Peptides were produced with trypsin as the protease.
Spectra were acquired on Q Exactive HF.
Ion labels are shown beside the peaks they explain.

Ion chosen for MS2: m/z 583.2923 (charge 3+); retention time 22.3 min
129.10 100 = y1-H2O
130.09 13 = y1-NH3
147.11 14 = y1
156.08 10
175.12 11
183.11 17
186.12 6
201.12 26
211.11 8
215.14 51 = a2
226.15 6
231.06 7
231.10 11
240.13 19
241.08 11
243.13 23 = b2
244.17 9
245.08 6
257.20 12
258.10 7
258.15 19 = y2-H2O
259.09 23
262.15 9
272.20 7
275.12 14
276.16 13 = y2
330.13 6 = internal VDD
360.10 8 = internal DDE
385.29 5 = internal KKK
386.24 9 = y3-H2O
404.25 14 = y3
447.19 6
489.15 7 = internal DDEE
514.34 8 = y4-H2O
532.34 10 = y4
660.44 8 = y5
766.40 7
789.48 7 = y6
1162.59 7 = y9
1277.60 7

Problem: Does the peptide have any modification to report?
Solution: No reportable modification.

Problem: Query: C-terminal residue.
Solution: K = lysine.

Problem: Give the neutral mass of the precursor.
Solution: Computed: 1746.855 Da. Method: (m/z − 1.00728) × 3.

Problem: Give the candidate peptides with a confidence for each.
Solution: IEEVDDEEEKKKEK
Confidence in the match: 0.99

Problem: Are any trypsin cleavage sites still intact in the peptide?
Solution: Yes, 3: after K10, K11 and K12.

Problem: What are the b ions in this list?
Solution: b2.